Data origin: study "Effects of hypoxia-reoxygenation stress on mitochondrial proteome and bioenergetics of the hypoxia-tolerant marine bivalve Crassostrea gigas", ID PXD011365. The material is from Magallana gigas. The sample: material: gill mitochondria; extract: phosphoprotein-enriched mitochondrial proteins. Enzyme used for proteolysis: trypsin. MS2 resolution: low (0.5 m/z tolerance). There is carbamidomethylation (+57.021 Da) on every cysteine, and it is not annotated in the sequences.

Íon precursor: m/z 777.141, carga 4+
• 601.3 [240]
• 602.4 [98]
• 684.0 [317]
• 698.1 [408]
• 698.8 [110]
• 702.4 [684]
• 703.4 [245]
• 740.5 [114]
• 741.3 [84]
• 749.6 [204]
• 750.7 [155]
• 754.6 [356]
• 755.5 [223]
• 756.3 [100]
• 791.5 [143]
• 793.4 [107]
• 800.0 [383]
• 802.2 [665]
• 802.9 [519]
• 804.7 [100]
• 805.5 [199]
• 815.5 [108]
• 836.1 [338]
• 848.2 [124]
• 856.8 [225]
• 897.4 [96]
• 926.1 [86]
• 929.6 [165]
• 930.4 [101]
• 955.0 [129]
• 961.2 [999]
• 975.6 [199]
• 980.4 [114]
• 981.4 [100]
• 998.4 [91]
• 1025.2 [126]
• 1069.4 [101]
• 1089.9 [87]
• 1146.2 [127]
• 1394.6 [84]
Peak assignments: [(601.3, "y5"), (702.4, "y6 +T"), (815.5, "y7 +I"), (929.6, "y8 +N"), (749.6, "y13²⁺"), (800.0, "y14²⁺ +T"), (856.8, "y15²⁺ +I"), (980.4, "b8"), (1394.6, "b11 +IDW"), (698.1, "b11²⁺"), (754.6, "b12²⁺ +I"), (804.7, "b13²⁺ +T"), (926.1, "b15²⁺ +NQ"), (975.6, "b16²⁺ +V"), (1025.2, "b17²⁺ +V"), (1146.2, "b19²⁺ +QN"), (740.5, "y13-H2O²⁺"), (602.4, "y5 iso1"), (703.4, "y6 iso1"), (930.4, "y8 iso1")]
Proposed sequence: AELEKDYMIDWITNQVVQNITPDLEK
Certainty: 0.90
Formula: C138H217N33O46S
Matched intensity: 47%
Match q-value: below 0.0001
Observed mass: 3104.535 Da